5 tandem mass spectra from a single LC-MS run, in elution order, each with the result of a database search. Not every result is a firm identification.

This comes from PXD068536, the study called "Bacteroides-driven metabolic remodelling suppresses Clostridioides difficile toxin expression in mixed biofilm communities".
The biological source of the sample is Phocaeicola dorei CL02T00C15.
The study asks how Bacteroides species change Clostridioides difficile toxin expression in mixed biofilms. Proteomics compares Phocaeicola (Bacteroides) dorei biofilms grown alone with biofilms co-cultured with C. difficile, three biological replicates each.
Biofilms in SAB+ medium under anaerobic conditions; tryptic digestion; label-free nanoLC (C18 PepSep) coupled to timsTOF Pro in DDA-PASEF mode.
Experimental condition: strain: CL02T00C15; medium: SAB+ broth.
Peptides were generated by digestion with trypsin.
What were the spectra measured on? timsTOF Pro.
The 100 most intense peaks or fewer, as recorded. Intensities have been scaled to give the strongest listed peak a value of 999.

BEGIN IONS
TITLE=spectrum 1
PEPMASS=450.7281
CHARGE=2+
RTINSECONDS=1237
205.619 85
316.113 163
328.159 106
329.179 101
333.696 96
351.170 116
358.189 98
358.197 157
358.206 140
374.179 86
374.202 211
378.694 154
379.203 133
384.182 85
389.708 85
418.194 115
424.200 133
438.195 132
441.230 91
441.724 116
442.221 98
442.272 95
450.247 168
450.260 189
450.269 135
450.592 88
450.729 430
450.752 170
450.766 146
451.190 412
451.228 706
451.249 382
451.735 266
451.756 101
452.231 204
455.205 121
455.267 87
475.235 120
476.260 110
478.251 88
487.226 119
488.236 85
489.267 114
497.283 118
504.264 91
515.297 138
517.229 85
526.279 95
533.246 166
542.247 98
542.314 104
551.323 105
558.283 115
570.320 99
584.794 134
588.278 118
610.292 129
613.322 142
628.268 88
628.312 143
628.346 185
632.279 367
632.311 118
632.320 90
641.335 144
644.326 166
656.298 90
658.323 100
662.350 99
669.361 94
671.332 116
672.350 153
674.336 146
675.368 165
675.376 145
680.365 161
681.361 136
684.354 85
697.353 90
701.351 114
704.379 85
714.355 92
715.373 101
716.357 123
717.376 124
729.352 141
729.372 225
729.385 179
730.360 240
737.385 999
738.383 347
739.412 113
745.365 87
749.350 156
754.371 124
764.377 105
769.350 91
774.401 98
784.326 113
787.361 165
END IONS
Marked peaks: parent-H2O++ at 441.724 | parent++ at 450.729 | y4 at 551.323 | y5-H2O at 662.350 | y5 at 680.365 | y6 at 737.385 | y6 M+1 at 738.383
ID: YGEEFKK
Confidence in the match: 0.90

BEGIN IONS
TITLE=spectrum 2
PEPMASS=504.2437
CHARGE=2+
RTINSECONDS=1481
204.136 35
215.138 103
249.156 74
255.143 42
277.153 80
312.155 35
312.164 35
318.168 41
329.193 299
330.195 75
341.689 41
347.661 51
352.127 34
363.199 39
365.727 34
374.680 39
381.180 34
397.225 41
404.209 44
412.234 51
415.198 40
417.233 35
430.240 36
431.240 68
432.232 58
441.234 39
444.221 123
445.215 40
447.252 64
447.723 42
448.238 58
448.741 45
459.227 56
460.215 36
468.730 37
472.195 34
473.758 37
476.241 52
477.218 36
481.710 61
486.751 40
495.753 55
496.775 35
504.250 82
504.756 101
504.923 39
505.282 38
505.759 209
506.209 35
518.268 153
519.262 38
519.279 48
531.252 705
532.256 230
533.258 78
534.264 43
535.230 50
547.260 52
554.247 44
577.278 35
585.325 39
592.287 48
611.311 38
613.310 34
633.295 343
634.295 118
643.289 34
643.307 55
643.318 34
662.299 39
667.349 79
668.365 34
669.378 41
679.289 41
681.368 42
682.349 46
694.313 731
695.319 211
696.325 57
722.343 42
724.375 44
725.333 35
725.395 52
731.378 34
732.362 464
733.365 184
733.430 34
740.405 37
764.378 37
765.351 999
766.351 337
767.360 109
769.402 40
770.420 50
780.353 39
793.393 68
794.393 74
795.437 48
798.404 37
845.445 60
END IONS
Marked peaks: a2 at 215.138 | y2-NH3 at 255.143 | y3-NH3 at 312.164 | y3 at 329.193 | y3 M+1 at 330.195 | y6++ at 347.661 | y4 at 444.221 | b4-H2O at 459.227 | y5 at 531.252 | y5 M+1 at 532.256 | y5 M+2 at 533.258 | y5 M+3 at 534.264 | b6 at 679.289 | y6 at 694.313 | y6 M+1 at 695.319 | y6 M+2 at 696.325 | y7 at 765.351 | y7 M+1 at 766.351 | y7 M+2 at 767.360
ID: EIAYSDGPR
Confidence in the match: 0.99

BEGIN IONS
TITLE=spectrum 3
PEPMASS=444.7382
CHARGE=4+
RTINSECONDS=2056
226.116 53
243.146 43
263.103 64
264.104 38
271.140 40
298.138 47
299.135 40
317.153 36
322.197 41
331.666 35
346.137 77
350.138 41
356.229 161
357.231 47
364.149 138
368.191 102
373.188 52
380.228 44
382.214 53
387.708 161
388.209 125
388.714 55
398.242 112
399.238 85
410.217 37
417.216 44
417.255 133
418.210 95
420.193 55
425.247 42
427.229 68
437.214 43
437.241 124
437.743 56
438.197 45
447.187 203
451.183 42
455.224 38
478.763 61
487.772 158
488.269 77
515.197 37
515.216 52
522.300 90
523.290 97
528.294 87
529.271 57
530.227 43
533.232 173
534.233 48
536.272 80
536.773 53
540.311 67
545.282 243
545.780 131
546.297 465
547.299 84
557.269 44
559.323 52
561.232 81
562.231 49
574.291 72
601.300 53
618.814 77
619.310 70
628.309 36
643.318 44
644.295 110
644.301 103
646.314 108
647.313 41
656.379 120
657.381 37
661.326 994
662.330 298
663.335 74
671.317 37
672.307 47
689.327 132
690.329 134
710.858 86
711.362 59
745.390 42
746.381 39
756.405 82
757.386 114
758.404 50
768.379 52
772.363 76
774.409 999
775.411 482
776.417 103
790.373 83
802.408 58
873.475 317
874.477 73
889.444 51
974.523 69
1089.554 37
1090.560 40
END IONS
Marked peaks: b6++ at 387.708 | b6++ M+1 at 388.209 | b6++ M+2 at 388.714 | y8++ at 437.241 | y8++ M+1 at 437.743 | b9-H2O++ at 536.272 | b9-H2O++ M+1 at 536.773 | b9++ at 545.282 | b9++ M+1 at 545.780 | b6-H2O at 756.405 | b6-NH3 at 757.386 | b6 at 774.409 | b6 M+1 at 775.411 | b6 M+2 at 776.417 | y8 at 873.475 | y8 M+1 at 874.477 | b9 at 1089.554 | b9 M+1 at 1090.560
ID: EM[+15.9949]LKKQESVEGLVNR
Confidence in the match: 0.40

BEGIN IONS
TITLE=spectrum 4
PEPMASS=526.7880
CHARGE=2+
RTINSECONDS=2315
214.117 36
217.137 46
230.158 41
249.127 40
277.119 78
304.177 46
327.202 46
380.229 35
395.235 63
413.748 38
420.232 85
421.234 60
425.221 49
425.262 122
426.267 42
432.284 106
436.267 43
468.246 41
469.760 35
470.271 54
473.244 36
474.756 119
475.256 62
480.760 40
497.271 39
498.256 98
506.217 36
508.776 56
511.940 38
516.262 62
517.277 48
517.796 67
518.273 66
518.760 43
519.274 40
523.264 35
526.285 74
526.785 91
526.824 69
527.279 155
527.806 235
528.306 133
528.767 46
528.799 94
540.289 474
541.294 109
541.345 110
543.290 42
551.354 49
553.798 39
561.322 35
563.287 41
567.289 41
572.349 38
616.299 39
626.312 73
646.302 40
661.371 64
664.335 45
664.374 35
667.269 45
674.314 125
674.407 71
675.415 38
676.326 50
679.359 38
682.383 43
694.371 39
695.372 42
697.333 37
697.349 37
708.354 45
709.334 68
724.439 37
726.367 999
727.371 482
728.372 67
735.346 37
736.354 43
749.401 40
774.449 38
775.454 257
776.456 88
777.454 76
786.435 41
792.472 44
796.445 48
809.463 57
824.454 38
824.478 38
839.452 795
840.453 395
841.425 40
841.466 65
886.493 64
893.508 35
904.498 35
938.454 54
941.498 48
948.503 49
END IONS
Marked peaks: b2 at 214.117 | b3 at 327.202 | y6++ at 420.232 | y3 at 425.262 | y3 M+1 at 426.267 | y7++ at 469.760 | parent-NH3++ at 518.273 | y4-NH3 at 523.264 | parent++ at 526.785 | y4 at 540.289 | y4 M+1 at 541.294 | y5-H2O at 708.354 | y5-NH3 at 709.334 | y5 at 726.367 | y5 M+1 at 727.371 | y5 M+2 at 728.372 | y6 at 839.452 | y6 M+1 at 840.453
ID: NVIWDLHR
Confidence in the match: 0.99
Likely interfering peptide: FETEITALK [z=2] - b2 at 277.119 | y4 at 432.284 | y6 at 674.407 | y7 at 775.454 | y8 at 904.498

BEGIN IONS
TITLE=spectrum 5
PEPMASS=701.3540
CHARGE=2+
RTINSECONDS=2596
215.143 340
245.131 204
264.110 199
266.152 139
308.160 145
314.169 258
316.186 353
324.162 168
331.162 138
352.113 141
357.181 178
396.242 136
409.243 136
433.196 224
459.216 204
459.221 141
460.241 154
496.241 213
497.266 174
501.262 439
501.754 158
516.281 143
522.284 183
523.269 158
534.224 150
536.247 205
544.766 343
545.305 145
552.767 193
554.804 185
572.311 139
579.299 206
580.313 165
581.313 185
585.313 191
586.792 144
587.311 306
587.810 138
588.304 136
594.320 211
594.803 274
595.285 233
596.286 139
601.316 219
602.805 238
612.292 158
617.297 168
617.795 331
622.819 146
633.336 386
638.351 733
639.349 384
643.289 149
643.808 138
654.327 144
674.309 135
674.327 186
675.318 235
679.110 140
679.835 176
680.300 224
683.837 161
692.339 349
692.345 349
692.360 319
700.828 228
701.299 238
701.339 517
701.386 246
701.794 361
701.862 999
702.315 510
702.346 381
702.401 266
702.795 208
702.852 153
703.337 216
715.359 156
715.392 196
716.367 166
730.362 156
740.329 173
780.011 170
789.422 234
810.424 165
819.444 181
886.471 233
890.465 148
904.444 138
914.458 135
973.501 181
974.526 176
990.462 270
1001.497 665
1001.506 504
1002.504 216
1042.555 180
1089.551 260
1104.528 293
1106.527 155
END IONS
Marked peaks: b3 at 314.169 | y9++ at 501.262 | y10++ at 544.766 | y11++ at 601.316 | y5 at 633.336 | parent-H2O++ at 692.345 | y6-NH3 at 715.392 | y7 at 789.422 | y8 at 904.444 | y9 at 1001.506 | y9 M+1 at 1002.504
ID: AEISPDGVLVMDR
Confidence in the match: 0.99